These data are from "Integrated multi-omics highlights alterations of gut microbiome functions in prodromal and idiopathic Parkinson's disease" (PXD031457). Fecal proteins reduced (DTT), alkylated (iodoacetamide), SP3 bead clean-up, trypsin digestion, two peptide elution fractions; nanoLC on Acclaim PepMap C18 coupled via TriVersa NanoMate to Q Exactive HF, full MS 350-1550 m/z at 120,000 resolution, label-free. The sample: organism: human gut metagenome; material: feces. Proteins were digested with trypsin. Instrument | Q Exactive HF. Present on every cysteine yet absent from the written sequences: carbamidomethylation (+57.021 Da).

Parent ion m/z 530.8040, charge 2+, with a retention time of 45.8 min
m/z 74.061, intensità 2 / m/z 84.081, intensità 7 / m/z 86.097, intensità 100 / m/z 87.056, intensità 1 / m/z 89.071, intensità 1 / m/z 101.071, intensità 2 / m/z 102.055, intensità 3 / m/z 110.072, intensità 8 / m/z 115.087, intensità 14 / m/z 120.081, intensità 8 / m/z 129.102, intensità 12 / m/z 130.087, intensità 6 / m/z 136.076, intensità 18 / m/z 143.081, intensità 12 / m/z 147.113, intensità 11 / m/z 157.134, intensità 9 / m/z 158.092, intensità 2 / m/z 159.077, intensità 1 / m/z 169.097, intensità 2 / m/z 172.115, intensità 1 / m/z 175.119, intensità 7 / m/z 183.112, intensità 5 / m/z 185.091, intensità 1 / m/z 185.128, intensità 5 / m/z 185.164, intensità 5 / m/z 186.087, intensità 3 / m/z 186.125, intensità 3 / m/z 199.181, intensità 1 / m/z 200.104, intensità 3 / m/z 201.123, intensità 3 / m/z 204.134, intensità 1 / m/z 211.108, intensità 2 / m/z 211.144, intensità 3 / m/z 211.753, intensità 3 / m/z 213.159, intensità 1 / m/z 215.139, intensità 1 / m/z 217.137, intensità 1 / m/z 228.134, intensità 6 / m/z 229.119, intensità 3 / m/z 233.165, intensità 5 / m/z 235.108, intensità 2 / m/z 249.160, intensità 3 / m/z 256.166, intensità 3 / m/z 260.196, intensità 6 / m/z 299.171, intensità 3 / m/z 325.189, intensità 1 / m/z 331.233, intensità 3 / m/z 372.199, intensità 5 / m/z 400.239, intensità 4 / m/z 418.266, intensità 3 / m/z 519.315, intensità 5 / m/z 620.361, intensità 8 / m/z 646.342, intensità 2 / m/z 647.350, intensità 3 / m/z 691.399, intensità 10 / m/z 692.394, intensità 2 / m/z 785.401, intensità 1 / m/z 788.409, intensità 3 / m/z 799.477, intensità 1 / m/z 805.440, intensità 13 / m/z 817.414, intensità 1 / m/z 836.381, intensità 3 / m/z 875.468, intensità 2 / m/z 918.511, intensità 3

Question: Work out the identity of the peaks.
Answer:
147.113: y1+
260.196: y2+
331.233: y3+
418.266: y4+
519.315: y5+
620.361: y6+
691.399: y7+
805.440: y8+
143.081: b2+
256.166: b3+
129.102: y1-H2O+
130.087: y1-NH3+
788.409: y8-NH3+
115.087: a2+
157.134: int AL-CO
158.092: int NA-CO
159.077: int SA
185.128: int AL
186.087: int NA
228.134: int LN
299.171: int ALN
74.061: Imm-T
84.081: Imm-K-NH3
86.097: Imm-L/I
87.056: Imm-N
692.394: y7+ 13C

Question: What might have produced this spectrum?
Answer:
1. AALNATTSALK (confidence 99%)

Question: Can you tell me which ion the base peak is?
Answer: Peak m/z 86.097 -> Imm-L/I: the immonium ion of leucine or isoleucine.

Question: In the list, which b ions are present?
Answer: b2 and b3.

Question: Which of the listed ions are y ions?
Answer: y1, y2, y3, y4, y5, y6, y7 and y8.

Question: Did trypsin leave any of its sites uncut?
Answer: It has none.